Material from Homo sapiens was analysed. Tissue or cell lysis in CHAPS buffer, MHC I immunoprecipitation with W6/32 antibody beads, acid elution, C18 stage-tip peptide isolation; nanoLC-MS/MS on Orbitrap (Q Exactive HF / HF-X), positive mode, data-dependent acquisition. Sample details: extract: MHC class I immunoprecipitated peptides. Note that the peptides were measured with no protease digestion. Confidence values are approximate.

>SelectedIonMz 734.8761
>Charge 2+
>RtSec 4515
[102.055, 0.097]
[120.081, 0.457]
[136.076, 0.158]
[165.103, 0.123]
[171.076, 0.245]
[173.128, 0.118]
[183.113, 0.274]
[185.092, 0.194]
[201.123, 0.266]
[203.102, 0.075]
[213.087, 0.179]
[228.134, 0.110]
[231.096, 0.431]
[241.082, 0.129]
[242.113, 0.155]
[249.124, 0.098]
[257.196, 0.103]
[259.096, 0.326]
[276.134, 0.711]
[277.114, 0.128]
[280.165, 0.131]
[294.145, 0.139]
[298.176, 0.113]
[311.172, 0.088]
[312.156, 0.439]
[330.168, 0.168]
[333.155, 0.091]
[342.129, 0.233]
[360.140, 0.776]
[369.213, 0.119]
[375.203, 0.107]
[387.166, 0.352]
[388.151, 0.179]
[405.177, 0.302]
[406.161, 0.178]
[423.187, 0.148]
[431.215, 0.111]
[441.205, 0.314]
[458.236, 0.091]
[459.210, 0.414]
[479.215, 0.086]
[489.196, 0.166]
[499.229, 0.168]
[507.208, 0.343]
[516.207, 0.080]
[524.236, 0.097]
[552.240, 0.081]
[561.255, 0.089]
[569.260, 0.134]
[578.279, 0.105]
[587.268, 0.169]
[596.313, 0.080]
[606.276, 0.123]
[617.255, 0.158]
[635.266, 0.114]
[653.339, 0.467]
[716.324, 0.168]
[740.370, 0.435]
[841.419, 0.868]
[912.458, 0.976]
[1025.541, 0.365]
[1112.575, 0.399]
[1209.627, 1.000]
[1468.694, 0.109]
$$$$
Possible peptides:
1. TSAPSLATSPAFRY (0.99)
PTMs: none
Molecular formula: C66H101N17O21
Calculated mass: 1467.7358 Da
Error: +1.3 ppm
Intensity explained: 38%
From protein: Alpha-N-acetylglucosaminidase (NAGLU, P54802)
Residues: 545-558
Assignments: [(653.339, "y5"), (740.370, "y6"), (841.419, "y7"), (912.458, "y8"), (1025.541, "y9"), (1112.575, "y10"), (1209.627, "y11"), (596.313, "y11-H2O^2"), (171.076, "b2-H2O"), (242.113, "b3-H2O"), (280.165, "internal PSL-H2O"), (298.176, "internal PSL"), (369.213, "internal APSL"), (120.081, "imm. F"), (136.076, "imm. Y")]